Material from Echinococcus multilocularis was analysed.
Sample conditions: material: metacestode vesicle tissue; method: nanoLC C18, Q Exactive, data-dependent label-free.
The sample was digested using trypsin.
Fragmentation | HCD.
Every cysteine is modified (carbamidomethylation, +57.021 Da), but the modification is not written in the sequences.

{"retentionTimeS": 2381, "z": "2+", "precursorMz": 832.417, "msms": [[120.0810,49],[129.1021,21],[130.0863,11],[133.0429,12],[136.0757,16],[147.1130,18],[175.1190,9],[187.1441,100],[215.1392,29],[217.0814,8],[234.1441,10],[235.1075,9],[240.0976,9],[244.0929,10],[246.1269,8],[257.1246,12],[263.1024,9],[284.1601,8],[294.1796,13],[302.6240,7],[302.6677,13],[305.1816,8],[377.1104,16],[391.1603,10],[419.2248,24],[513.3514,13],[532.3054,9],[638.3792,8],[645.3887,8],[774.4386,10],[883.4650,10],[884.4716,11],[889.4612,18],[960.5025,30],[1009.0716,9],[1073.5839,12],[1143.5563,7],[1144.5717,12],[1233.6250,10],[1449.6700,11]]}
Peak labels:
- 147.1130: y1 +K
- 234.1441: y2 +S
- 305.1816: y3 +A
- 419.2248: y4 +N
- 532.3054: y5 +I
- 645.3887: y6 +L
- 774.4386: y7 +E
- 889.4612: y8 +D
- 960.5025: y9 +A
- 1073.5839: y10 +L
- 1233.6250: y11 +C
- 1449.6700: y13 +SE
- 215.1392: b2 +TI
- 129.1021: y1-H2O
- 130.0863: y1-NH3
- 284.1601: b3-H2O
- 187.1441: a2
- 217.0814: int(SE)
- 377.1104: int(SEC)
- 133.0429: Imm-C(cam)
Best match: TISECLADELINASK
Estimated confidence: confident
Mods: only the fixed ones; Calculated monoisotopic mass: 1662.8135 Da; Explained intensity: 60%; Bonds covered: 12 of 14; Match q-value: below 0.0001; Observed mass: 1662.819 Da